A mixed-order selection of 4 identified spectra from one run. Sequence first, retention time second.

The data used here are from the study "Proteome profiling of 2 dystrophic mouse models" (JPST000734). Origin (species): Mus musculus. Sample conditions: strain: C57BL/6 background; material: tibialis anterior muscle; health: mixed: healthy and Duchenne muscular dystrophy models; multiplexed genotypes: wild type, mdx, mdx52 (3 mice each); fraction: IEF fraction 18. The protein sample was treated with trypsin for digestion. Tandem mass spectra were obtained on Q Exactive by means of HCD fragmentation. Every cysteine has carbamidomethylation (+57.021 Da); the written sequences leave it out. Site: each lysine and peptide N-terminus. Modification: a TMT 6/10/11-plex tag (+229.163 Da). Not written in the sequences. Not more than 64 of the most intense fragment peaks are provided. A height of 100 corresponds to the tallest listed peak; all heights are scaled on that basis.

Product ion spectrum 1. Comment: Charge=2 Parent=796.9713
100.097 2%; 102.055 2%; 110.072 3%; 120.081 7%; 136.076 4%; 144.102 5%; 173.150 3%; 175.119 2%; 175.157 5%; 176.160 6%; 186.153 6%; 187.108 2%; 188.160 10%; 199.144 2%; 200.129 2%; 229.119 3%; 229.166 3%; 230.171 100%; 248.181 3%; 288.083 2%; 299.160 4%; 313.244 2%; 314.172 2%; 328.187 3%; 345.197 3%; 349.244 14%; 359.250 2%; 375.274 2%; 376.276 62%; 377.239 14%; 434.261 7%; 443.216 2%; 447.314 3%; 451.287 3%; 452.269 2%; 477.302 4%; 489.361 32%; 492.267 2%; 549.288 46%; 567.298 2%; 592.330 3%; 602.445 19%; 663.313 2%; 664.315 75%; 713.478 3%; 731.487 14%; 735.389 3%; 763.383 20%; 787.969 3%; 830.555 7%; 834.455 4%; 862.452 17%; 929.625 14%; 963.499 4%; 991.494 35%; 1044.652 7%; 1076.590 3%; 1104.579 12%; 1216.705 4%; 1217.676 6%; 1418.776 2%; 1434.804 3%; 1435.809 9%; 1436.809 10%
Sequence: FGDDVVEIIK (0.99)
Explained peaks:
ion	m/z
immonium E	102.06
immonium F	120.08
int VV	199.14
int VE	229.12
cleaved tag	230.17
int GDD	288.08
int DVV	314.17
int VVE	328.19
a1	349.24
y1-NH3	359.25
y1	376.28
b1	377.24
b2	434.26
int DVVE	443.22
y2	489.36
b3	549.29
y3	602.45
b4	664.32
y4-H2O	713.48
y4	731.49
a5	735.39
b5	763.38
p-H2O²⁺	787.97
y5	830.56
a6	834.46
b6	862.45
y6	929.63
a7	963.50
b7	991.49
y7	1044.65
a8	1076.59
b8	1104.58
y9	1216.71
RT: 55.6 min

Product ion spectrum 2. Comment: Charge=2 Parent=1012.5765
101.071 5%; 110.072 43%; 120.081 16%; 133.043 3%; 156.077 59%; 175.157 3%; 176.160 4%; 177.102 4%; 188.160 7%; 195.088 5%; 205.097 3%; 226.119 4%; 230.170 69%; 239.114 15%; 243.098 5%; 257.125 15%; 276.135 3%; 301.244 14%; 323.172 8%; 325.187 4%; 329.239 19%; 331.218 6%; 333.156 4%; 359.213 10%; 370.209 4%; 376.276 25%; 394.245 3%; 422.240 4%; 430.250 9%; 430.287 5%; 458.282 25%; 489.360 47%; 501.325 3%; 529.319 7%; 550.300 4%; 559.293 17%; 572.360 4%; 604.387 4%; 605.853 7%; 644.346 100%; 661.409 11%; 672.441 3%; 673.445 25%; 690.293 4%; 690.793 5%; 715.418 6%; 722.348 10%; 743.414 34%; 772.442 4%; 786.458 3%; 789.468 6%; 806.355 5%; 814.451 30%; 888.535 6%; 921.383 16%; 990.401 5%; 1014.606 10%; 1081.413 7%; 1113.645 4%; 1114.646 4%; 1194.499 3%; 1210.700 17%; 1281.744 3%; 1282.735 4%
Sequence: VEADVAPPQVQGDLK (0.99)
Explained peaks:
ion	m/z
immonium Q	101.07
int PQ	226.12
cleaved tag	230.17
a1	301.24
int PPQ	323.17
int PQV	325.19
b1	329.24
y1	376.28
int PPQV	422.24
a2	430.29
b2	458.28
y2	489.36
a3	501.33
b3	529.32
int PPQVQ	550.30
y3	604.39
y9²⁺	605.85
b4	644.35
y4	661.41
a5	715.42
b5	743.41
y5-NH3	772.44
a6	786.46
y5	789.47
b6	814.45
y6	888.54
y8	1113.65
y8 M+1	1114.65
y9	1210.70
y10	1281.74
RT: 46.6 min

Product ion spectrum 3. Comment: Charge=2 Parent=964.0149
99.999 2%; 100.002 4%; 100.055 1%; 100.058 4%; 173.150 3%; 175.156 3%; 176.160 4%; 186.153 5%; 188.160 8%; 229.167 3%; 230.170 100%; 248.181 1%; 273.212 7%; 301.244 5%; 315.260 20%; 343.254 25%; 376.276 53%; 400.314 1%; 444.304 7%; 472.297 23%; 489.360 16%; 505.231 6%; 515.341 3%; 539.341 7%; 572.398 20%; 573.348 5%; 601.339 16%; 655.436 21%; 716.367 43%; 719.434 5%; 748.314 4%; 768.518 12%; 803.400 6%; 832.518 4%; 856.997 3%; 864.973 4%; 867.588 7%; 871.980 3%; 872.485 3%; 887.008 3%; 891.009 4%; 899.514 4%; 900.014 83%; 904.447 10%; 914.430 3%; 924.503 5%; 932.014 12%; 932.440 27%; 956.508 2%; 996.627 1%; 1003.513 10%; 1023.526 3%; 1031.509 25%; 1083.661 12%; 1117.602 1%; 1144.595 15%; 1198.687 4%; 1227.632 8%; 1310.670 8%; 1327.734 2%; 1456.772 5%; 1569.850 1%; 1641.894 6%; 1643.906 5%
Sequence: IEEDSEVLM[Oxidation]M[Oxidation]IK (0.99)
Explained peaks:
ion	m/z
cleaved tag	230.17
a1	315.26
b1	343.25
y1	376.28
a2	444.30
b2	472.30
y2	489.36
y3-CH4SO	572.40
a3	573.35
b3	601.34
b4	716.37
y4-CH4SO	719.43
b5	803.40
y5-CH4SO	832.52
a6	904.45
b6-H2O	914.43
p-CH4SO²⁺	932.01
b6	932.44
a7	1003.51
b7	1031.51
b8	1144.60
b9-CH4SO	1227.63
RT: 51.2 min

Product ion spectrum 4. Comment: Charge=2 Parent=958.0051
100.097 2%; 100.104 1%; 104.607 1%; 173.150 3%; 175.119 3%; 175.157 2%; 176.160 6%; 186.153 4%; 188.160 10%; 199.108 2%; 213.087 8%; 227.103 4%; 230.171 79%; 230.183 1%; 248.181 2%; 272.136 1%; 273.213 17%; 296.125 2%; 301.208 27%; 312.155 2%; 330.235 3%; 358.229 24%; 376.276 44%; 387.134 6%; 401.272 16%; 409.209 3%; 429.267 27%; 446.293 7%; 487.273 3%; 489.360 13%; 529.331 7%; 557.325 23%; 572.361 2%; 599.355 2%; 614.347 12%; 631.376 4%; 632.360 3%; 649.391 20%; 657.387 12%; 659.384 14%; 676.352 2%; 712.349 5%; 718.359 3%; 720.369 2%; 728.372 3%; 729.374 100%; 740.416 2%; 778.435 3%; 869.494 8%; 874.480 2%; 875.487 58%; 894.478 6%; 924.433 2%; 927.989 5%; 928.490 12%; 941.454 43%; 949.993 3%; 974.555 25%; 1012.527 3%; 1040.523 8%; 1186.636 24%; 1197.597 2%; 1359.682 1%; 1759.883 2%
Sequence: AGAQGDPDVPECLK (0.99)
Explained peaks:
ion	m/z
int PE-CO	199.11
int DP	213.09
int PE	227.10
cleaved tag	230.17
a1	273.21
b1	301.21
int PDV	312.16
a2	330.24
b2	358.23
y1	376.28
int PEC	387.13
a3	401.27
int PDVP	409.21
b3	429.27
y2	489.36
a4	529.33
b4	557.33
b5	614.35
y3-H2O	631.38
y3-NH3	632.36
y3	649.39
b6-NH3	712.35
b6	729.37
y4	778.44
y5	875.49
b8-NH3	924.43
b8	941.45
y6	974.56
a9	1012.53
b9	1040.52
y8	1186.64
RT: 38.6 min